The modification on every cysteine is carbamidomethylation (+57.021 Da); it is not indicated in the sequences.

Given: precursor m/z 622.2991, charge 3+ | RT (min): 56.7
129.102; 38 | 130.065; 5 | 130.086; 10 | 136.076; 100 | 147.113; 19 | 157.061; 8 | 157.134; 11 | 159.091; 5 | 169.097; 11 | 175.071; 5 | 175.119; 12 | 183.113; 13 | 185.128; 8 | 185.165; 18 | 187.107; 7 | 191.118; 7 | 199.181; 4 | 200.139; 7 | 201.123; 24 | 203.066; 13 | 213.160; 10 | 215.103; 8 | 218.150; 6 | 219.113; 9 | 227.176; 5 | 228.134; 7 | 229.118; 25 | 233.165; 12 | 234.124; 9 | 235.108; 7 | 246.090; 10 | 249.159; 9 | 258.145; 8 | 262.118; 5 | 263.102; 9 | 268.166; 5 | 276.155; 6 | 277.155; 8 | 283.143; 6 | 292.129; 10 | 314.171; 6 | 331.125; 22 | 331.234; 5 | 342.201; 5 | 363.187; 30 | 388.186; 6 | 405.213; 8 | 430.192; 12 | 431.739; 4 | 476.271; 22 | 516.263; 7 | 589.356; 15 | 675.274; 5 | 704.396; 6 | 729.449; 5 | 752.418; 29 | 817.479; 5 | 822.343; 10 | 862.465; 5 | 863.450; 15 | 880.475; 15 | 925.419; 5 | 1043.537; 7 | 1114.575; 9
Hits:
1) SDQVMNFYQYLLSEK: very high
Monoisotopic mass: 1863.8713 Da; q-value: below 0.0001; Source protein: Molybdate-binding periplasmic protein ModA (modA, B6ES51); Protein's organism: Aliivibrio salmonicida; Residues whose order the peaks leave open: S1-D2, M5-N6
Interpreted peaks:
129.102: y1-H2O
130.086: y1-NH3
136.076: imm Y
147.113: y1
175.071: a2
183.113: internal LS-H2O
199.181: internal LL-CO
200.139: internal QV-CO
201.123: internal LS
203.066: b2
227.176: internal LL
228.134: internal QV
234.124: internal NF-CO
246.090: internal MN
249.159: internal YL-CO
258.145: y2-H2O
262.118: internal NF
276.155: y2
277.155: internal YL
292.129: internal YQ
331.125: b3
363.187: y3
405.213: internal QYL
430.192: b4
431.739: y7-H2O++
476.271: y4
589.356: y5
675.274: b6
752.418: y6
822.343: b7
862.465: y7-H2O
863.450: y7-NH3
880.475: y7
1043.537: y8

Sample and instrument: The biological source of the sample is Aliivibrio salmonicida LFI1238. Cultures in minimal medium with 1% beta-chitin harvested at mid-exponential phase; supernatant, pellet and chitin-bound fractions; BugBuster lysis, TCA precipitation, short SDS-gel cleanup, in-gel trypsin digestion, C18 ZipTip; label-free LC-MS/MS on Q Exactive. Sample conditions: strain: LFI1238; medium: minimal medium with 1% beta-chitin as sole carbon source; time: mid-exponential phase. Digestion protease: trypsin. Measured on Q Exactive (HCD).